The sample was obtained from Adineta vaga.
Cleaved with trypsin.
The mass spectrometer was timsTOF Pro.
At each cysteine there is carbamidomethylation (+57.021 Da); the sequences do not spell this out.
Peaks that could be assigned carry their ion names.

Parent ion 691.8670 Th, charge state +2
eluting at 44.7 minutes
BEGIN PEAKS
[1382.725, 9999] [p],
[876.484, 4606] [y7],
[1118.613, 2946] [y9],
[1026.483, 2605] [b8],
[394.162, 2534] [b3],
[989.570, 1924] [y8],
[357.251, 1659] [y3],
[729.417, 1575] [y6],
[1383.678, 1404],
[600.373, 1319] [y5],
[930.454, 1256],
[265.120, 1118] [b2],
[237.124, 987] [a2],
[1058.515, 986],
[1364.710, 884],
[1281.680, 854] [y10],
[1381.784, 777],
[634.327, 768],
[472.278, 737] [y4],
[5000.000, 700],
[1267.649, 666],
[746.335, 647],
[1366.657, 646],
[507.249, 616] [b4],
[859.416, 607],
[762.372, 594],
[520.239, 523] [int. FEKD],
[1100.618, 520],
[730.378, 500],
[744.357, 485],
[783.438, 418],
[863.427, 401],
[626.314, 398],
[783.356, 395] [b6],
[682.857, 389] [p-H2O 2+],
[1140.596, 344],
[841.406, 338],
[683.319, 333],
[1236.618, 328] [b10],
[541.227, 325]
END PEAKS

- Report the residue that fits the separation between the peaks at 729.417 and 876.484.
  The gap is 147.067, which matches phenylalanine (F), residue mass 147.068.

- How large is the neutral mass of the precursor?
  By the relation M = (m/z − 1.00728) × 2, M is 1381.719 Da.

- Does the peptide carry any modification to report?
  None.

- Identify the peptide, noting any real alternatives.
  TYEIFEKDPIK (99%)

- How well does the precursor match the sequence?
  The error is +4.7 ppm, given a calculated m/z of 691.8637.